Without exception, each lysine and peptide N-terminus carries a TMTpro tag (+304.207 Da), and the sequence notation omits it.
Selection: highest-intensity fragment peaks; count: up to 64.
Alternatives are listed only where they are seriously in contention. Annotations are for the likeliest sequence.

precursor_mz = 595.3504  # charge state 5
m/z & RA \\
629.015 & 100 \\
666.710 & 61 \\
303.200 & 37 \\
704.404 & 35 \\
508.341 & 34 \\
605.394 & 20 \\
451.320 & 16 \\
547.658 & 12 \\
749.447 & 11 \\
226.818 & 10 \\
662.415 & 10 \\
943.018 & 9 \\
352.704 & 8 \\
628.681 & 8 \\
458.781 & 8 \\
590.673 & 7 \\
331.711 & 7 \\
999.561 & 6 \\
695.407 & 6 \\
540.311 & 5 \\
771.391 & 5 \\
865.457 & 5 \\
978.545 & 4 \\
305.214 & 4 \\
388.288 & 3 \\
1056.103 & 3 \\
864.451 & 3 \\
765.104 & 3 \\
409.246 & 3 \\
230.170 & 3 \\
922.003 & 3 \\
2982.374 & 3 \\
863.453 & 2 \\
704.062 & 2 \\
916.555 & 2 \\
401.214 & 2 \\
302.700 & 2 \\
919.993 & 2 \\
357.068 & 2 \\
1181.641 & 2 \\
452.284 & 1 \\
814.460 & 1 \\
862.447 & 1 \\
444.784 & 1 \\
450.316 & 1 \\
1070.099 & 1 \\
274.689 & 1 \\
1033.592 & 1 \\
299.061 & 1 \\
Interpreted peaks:
| m/z | ion |
|---|---|
| 451.320 | y1 |
| 508.341 | y2 |
| 605.394 | y3 |
| 303.200 | y3^2+ |
| 662.415 | y4 |
| 331.711 | y4^2+ |
| 749.447 | y5 |
| 704.404 | b3 |
| 352.704 | b3^2+ |
| 409.246 | b4^2+ |
| 916.555 | b5 |
| 458.781 | b5^2+ |
| 540.311 | b6^2+ |
| 547.658 | b8^3+ |
| 590.673 | b9^3+ |
| 943.018 | b10^2+ |
| 629.015 | b10^3+ |
| 999.561 | b11^2+ |
| 666.710 | b11^3+ |
| 1056.103 | b12^2+ |
| 305.214 | cleaved tag |
Likeliest peptide: RQDLVYEKEDLLISGPGK [0.99]
Theoretical neutral mass: 2971.7164 Da
Precursor mass error: -0.3 ppm
Share of listed intensity explained: 83%
Cleavages seen: 14 of 17
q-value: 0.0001

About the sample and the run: The sample was digested using trypsin. Spectra were acquired on Orbitrap Fusion Lumos.